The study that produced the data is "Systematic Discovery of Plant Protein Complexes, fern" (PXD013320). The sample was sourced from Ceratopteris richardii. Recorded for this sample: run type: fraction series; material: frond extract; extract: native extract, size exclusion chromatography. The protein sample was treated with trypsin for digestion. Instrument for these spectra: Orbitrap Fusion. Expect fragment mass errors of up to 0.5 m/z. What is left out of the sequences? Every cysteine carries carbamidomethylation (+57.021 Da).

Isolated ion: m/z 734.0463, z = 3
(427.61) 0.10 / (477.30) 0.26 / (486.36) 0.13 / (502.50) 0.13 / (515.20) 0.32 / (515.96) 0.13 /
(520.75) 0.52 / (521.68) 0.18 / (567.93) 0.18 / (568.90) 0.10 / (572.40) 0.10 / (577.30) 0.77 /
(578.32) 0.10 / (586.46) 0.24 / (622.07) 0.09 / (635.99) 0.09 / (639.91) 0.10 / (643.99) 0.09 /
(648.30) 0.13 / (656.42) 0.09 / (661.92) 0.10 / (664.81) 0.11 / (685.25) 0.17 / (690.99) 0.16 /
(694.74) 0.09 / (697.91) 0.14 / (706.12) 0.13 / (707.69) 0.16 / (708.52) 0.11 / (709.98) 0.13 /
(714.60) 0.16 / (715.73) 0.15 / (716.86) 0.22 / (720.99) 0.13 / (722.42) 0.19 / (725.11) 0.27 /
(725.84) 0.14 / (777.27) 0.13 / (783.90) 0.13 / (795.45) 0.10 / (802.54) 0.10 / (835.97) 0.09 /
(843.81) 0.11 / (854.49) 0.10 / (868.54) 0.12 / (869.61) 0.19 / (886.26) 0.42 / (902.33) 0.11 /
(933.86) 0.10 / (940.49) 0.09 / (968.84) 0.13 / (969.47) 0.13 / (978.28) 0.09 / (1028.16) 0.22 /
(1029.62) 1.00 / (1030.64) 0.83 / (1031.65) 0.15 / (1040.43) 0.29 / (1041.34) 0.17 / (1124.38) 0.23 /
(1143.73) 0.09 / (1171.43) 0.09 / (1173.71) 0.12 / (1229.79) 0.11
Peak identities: 577.30 [y5]; 1029.62 [y9]; 515.20 [y9++]; 1229.79 [y11]; 486.36 [b10++]; 1171.43 [b12]; 586.46 [b12++]; 978.28 [b19++]; 520.75 [b11-H2O++]; 802.54 [y15++ or y7-NH3]; 578.32 [y5 iso1]; 1030.64 [y9 iso1]
Proposed peptides: {"HGSDEAMGSVSIPLIELFAVK": "99%"}
Mods: none
Formula: C98H158N24O31S
Calculated mass: 2199.1246 Da
Mass error: -3.4 ppm
Bonds covered: 4 of 20
Organism: Ceratopteris richardii
Precursor neutral mass: 2199.117 Da